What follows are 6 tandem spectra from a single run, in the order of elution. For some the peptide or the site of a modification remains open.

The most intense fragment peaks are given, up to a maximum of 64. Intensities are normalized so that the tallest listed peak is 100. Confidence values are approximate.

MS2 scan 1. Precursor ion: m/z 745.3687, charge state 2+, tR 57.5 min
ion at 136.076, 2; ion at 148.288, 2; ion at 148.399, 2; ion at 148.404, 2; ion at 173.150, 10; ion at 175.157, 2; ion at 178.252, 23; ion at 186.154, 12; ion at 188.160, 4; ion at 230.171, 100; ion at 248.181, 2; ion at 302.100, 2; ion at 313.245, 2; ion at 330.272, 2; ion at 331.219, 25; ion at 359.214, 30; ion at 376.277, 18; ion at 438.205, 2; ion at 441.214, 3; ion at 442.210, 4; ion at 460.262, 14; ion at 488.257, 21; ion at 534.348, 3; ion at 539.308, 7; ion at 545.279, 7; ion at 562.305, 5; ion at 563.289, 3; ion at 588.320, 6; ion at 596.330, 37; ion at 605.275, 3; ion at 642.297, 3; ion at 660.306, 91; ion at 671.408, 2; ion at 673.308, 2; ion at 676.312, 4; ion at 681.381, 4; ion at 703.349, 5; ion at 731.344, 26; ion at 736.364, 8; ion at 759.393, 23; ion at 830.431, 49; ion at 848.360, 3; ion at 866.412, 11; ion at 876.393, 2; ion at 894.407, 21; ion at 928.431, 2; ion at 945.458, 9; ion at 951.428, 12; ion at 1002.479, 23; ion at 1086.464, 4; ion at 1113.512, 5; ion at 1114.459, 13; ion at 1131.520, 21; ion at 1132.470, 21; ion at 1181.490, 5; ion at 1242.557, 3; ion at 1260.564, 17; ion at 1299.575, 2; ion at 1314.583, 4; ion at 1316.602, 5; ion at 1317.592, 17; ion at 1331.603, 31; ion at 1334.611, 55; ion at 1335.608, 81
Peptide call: [+229.1629]-EEGDAYGM[+31.9898]K[+229.1629]
Confidence in the match: 90%
Monoisotopic mass: 1488.7172 Da | Precursor mass error: +3.8 ppm
Marked peaks:
ion at 136.076, 2 (Imm-Y); ion at 148.288, 2 (none); ion at 148.399, 2 (none); ion at 148.404, 2 (none); ion at 173.150, 10 (none); ion at 175.157, 2 (none); ion at 178.252, 23 (none); ion at 186.154, 12 (none); ion at 188.160, 4 (none); ion at 230.171, 100 (cleaved tag); ion at 248.181, 2 (none); ion at 302.100, 2 (internal EGD); ion at 313.245, 2 (none); ion at 330.272, 2 (none); ion at 331.219, 25 (a1); ion at 359.214, 30 (b1); ion at 376.277, 18 (y1); ion at 438.205, 2 (none); ion at 441.214, 3 (none); ion at 442.210, 4 (none); ion at 460.262, 14 (a2); ion at 488.257, 21 (b2); ion at 534.348, 3 (none); ion at 539.308, 7 (y2); ion at 545.279, 7 (b3); ion at 562.305, 5 (none); ion at 563.289, 3 (none); ion at 588.320, 6 (none); ion at 596.330, 37 (y3); ion at 605.275, 3 (none); ion at 642.297, 3 (b4-H2O); ion at 660.306, 91 (b4); ion at 671.408, 2 (none); ion at 673.308, 2 (none); ion at 676.312, 4 (none); ion at 681.381, 4 (none); ion at 703.349, 5 (a5); ion at 731.344, 26 (b5); ion at 736.364, 8 (precursor-H2O^2); ion at 759.393, 23 (y4); ion at 830.431, 49 (y5); ion at 848.360, 3 (none); ion at 866.412, 11 (a6); ion at 876.393, 2 (b6-H2O); ion at 894.407, 21 (b6); ion at 928.431, 2 (y6-NH3); ion at 945.458, 9 (y6); ion at 951.428, 12 (b7); ion at 1002.479, 23 (y7); ion at 1086.464, 4 (a8); ion at 1113.512, 5 (y8-H2O); ion at 1114.459, 13 (b8); ion at 1131.520, 21 (y8); ion at 1132.470, 21 (none); ion at 1181.490, 5 (none); ion at 1242.557, 3 (none); ion at 1260.564, 17 (none); ion at 1299.575, 2 (none); ion at 1314.583, 4 (none); ion at 1316.602, 5 (none); ion at 1317.592, 17 (none); ion at 1331.603, 31 (none); ion at 1334.611, 55 (none); ion at 1335.608, 81 (none)

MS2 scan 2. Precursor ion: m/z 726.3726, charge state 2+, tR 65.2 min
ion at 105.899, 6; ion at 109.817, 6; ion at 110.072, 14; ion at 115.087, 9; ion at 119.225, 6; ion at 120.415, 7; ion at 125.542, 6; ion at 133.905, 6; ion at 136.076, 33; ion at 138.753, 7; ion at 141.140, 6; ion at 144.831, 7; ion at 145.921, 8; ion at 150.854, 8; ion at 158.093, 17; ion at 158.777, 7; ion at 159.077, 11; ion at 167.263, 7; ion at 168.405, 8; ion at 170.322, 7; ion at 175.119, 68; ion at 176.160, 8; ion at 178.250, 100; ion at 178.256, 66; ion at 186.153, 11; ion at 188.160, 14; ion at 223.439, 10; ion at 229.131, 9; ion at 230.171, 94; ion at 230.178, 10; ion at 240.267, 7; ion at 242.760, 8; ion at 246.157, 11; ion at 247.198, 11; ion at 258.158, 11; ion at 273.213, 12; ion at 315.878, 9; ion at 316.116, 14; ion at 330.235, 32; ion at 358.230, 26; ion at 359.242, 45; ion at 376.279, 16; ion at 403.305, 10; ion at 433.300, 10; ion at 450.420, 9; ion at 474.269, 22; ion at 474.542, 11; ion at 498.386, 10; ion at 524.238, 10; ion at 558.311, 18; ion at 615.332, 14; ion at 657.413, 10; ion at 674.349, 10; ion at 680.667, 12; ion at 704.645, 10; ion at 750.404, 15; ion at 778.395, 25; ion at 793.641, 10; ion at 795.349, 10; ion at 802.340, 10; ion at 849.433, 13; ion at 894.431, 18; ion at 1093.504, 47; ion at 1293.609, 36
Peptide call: [+229.1629]-QAQ[+0.9840]GYAEDIAR
Confidence in the match: 98%
Monoisotopic mass: 1450.7255 Da | Precursor mass error: +3.5 ppm
Marked peaks:
ion at 105.899, 6 (none); ion at 109.817, 6 (none); ion at 110.072, 14 (none); ion at 115.087, 9 (none); ion at 119.225, 6 (none); ion at 120.415, 7 (none); ion at 125.542, 6 (none); ion at 133.905, 6 (none); ion at 136.076, 33 (Imm-Y); ion at 138.753, 7 (none); ion at 141.140, 6 (none); ion at 144.831, 7 (none); ion at 145.921, 8 (none); ion at 150.854, 8 (none); ion at 158.093, 17 (y1-NH3); ion at 158.777, 7 (none); ion at 159.077, 11 (none); ion at 167.263, 7 (none); ion at 168.405, 8 (none); ion at 170.322, 7 (none); ion at 175.119, 68 (y1); ion at 176.160, 8 (none); ion at 178.250, 100 (none); ion at 178.256, 66 (none); ion at 186.153, 11 (none); ion at 188.160, 14 (none); ion at 223.439, 10 (none); ion at 229.131, 9 (y2-NH3); ion at 230.171, 94 (cleaved tag); ion at 230.178, 10 (none); ion at 240.267, 7 (none); ion at 242.760, 8 (none); ion at 246.157, 11 (y2); ion at 247.198, 11 (none); ion at 258.158, 11 (none); ion at 273.213, 12 (none); ion at 315.878, 9 (none); ion at 316.116, 14 (internal AED); ion at 330.235, 32 (a1); ion at 358.230, 26 (b1); ion at 359.242, 45 (y3); ion at 376.279, 16 (none); ion at 403.305, 10 (none); ion at 433.300, 10 (none); ion at 450.420, 9 (none); ion at 474.269, 22 (y4); ion at 474.542, 11 (none); ion at 498.386, 10 (none); ion at 524.238, 10 (none); ion at 558.311, 18 (b3); ion at 615.332, 14 (b4); ion at 657.413, 10 (none); ion at 674.349, 10 (y6); ion at 680.667, 12 (none); ion at 704.645, 10 (none); ion at 750.404, 15 (a5); ion at 778.395, 25 (b5); ion at 793.641, 10 (none); ion at 795.349, 10 (none); ion at 802.340, 10 (none); ion at 849.433, 13 (b6); ion at 894.431, 18 (y8); ion at 1093.504, 47 (b8); ion at 1293.609, 36 (none)

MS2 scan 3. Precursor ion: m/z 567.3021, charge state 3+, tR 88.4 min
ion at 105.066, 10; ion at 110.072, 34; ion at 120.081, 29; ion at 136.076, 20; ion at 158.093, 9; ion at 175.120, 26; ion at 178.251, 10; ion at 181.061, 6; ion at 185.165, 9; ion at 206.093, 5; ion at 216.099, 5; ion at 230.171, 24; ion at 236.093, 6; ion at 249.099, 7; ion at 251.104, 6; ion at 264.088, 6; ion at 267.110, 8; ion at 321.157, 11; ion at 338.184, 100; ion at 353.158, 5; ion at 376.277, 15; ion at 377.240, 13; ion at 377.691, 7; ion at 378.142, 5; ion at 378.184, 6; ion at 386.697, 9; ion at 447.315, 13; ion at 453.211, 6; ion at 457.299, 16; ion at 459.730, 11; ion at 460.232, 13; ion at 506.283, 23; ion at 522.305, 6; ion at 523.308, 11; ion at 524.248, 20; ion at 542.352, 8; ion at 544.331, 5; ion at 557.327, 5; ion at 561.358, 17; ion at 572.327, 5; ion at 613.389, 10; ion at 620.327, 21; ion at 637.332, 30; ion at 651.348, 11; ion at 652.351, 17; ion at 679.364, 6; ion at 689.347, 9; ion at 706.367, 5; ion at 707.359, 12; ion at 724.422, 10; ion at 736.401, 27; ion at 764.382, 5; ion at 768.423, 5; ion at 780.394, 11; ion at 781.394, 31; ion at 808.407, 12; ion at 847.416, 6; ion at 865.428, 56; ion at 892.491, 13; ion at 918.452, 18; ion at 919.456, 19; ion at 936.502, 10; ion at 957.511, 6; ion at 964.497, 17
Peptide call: [+229.1629]-FQ[+0.9840]NSTGVVLADYR
Confidence in the match: 95%
Monoisotopic mass: 1698.8780 Da | Precursor mass error: +3.8 ppm
Marked peaks:
ion at 105.066, 10 (none); ion at 110.072, 34 (none); ion at 120.081, 29 (Imm-F); ion at 136.076, 20 (Imm-Y); ion at 158.093, 9 (y1-NH3); ion at 175.120, 26 (y1); ion at 178.251, 10 (none); ion at 181.061, 6 (none); ion at 185.165, 9 (none); ion at 206.093, 5 (none); ion at 216.099, 5 (none); ion at 230.171, 24 (cleaved tag); ion at 236.093, 6 (none); ion at 249.099, 7 (none); ion at 251.104, 6 (none); ion at 264.088, 6 (none); ion at 267.110, 8 (none); ion at 321.157, 11 (y2-NH3); ion at 338.184, 100 (y2); ion at 353.158, 5 (none); ion at 376.277, 15 (none); ion at 377.240, 13 (b1); ion at 377.691, 7 (none); ion at 378.142, 5 (none); ion at 378.184, 6 (none); ion at 386.697, 9 (none); ion at 447.315, 13 (none); ion at 453.211, 6 (y3); ion at 457.299, 16 (none); ion at 459.730, 11 (none); ion at 460.232, 13 (none); ion at 506.283, 23 (b2); ion at 522.305, 6 (none); ion at 523.308, 11 (none); ion at 524.248, 20 (y4); ion at 542.352, 8 (none); ion at 544.331, 5 (none); ion at 557.327, 5 (none); ion at 561.358, 17 (none); ion at 572.327, 5 (none); ion at 613.389, 10 (none); ion at 620.327, 21 (b3); ion at 637.332, 30 (y5); ion at 651.348, 11 (none); ion at 652.351, 17 (none); ion at 679.364, 6 (a4); ion at 689.347, 9 (b4-H2O); ion at 706.367, 5 (none); ion at 707.359, 12 (b4); ion at 724.422, 10 (none); ion at 736.401, 27 (y6); ion at 764.382, 5 (none); ion at 768.423, 5 (none); ion at 780.394, 11 (none); ion at 781.394, 31 (none); ion at 808.407, 12 (b5); ion at 847.416, 6 (b6-H2O); ion at 865.428, 56 (b6); ion at 892.491, 13 (y8); ion at 918.452, 18 (none); ion at 919.456, 19 (none); ion at 936.502, 10 (a7); ion at 957.511, 6 (none); ion at 964.497, 17 (b7)

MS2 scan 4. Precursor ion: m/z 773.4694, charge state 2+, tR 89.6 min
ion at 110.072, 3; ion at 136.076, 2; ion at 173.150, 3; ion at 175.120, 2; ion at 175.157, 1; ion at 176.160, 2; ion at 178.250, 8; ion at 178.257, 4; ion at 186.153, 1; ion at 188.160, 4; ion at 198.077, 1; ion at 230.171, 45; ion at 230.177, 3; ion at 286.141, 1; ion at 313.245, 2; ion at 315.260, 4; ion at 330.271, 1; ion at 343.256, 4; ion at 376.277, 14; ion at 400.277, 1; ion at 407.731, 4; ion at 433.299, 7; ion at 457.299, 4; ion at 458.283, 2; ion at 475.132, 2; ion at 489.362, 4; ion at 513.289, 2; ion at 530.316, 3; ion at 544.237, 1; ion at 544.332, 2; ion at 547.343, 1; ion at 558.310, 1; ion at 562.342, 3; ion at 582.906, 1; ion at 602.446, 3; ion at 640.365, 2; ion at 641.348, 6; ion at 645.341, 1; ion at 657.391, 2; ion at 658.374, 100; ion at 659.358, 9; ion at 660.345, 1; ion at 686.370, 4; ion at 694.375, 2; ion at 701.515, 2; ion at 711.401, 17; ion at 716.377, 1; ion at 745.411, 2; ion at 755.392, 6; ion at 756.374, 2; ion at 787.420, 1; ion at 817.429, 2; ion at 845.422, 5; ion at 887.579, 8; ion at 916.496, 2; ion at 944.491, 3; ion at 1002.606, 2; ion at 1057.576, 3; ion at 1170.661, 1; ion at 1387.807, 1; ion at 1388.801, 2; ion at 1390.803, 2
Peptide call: [+229.1629]-LNSN[+0.9840]GEVLLK[+229.1629]
Confidence in the match: 99%
Monoisotopic mass: 1544.9180 Da | Precursor mass error: +4.1 ppm
Marked peaks:
ion at 110.072, 3 (none); ion at 136.076, 2 (none); ion at 173.150, 3 (none); ion at 175.120, 2 (none); ion at 175.157, 1 (none); ion at 176.160, 2 (none); ion at 178.250, 8 (none); ion at 178.257, 4 (none); ion at 186.153, 1 (none); ion at 188.160, 4 (none); ion at 198.077, 1 (none); ion at 230.171, 45 (cleaved tag); ion at 230.177, 3 (none); ion at 286.141, 1 (internal GEV); ion at 313.245, 2 (none); ion at 315.260, 4 (a1); ion at 330.271, 1 (none); ion at 343.256, 4 (b1); ion at 376.277, 14 (y1); ion at 400.277, 1 (none); ion at 407.731, 4 (none); ion at 433.299, 7 (none); ion at 457.299, 4 (b2); ion at 458.283, 2 (none); ion at 475.132, 2 (none); ion at 489.362, 4 (y2); ion at 513.289, 2 (none); ion at 530.316, 3 (none); ion at 544.237, 1 (none); ion at 544.332, 2 (b3); ion at 547.343, 1 (none); ion at 558.310, 1 (none); ion at 562.342, 3 (none); ion at 582.906, 1 (none); ion at 602.446, 3 (y3); ion at 640.365, 2 (none); ion at 641.348, 6 (b4-H2O); ion at 645.341, 1 (none); ion at 657.391, 2 (none); ion at 658.374, 100 (none); ion at 659.358, 9 (b4); ion at 660.345, 1 (none); ion at 686.370, 4 (none); ion at 694.375, 2 (none); ion at 701.515, 2 (y4); ion at 711.401, 17 (none); ion at 716.377, 1 (b5); ion at 745.411, 2 (none); ion at 755.392, 6 (none); ion at 756.374, 2 (none); ion at 787.420, 1 (none); ion at 817.429, 2 (a6); ion at 845.422, 5 (b6); ion at 887.579, 8 (y6); ion at 916.496, 2 (a7); ion at 944.491, 3 (b7); ion at 1002.606, 2 (y7); ion at 1057.576, 3 (b8); ion at 1170.661, 1 (b9); ion at 1387.807, 1 (none); ion at 1388.801, 2 (none); ion at 1390.803, 2 (none)

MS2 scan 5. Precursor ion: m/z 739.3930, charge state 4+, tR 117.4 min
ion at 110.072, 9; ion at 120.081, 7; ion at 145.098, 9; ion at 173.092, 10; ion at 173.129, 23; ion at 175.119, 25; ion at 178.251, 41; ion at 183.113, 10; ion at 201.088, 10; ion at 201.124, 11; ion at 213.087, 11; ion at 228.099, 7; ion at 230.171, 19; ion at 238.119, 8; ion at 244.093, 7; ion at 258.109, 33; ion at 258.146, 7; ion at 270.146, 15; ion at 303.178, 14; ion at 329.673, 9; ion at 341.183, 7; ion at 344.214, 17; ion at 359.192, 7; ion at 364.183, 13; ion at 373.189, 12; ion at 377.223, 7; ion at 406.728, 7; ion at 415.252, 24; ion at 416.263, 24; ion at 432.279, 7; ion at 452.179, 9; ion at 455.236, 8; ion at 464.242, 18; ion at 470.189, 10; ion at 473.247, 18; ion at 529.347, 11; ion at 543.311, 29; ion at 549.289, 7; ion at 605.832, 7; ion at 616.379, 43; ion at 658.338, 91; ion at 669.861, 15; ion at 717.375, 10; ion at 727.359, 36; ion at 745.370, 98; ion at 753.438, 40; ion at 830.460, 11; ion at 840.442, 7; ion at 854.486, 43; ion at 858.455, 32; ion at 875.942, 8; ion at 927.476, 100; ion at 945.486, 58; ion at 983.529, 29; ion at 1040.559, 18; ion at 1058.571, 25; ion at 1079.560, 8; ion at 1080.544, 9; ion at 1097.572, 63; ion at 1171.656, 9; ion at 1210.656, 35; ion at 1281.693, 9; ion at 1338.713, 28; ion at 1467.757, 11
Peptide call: unidentified

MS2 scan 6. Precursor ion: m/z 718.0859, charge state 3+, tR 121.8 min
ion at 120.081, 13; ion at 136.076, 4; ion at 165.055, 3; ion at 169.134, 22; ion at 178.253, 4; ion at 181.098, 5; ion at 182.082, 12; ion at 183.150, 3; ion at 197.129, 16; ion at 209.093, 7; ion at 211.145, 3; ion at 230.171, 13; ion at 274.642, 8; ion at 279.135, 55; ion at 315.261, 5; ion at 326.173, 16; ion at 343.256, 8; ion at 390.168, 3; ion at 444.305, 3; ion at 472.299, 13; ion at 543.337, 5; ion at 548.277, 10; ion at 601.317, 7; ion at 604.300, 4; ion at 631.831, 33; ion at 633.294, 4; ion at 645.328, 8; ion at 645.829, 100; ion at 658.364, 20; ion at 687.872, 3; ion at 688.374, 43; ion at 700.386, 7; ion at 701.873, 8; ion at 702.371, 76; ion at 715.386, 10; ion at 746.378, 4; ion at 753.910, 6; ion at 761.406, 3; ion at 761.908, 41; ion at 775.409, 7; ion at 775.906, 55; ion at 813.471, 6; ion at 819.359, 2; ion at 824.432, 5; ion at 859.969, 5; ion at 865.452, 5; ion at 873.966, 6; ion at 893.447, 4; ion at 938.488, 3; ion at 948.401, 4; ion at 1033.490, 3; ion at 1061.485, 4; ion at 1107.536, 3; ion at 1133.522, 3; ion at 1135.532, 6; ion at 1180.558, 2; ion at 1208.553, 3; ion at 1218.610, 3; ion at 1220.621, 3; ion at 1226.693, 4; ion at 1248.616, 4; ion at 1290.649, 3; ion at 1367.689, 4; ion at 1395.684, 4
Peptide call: none found

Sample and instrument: The sample was obtained from Desulfitobacterium hafniense DCB-2. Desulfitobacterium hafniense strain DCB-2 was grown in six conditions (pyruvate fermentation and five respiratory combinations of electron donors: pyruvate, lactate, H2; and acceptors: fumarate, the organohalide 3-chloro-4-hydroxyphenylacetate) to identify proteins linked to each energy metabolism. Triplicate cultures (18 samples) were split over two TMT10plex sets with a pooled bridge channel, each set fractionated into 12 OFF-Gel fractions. The protein sample was treated with trypsin for digestion. Tandem mass spectra were obtained on Orbitrap Fusion Lumos by means of HCD fragmentation.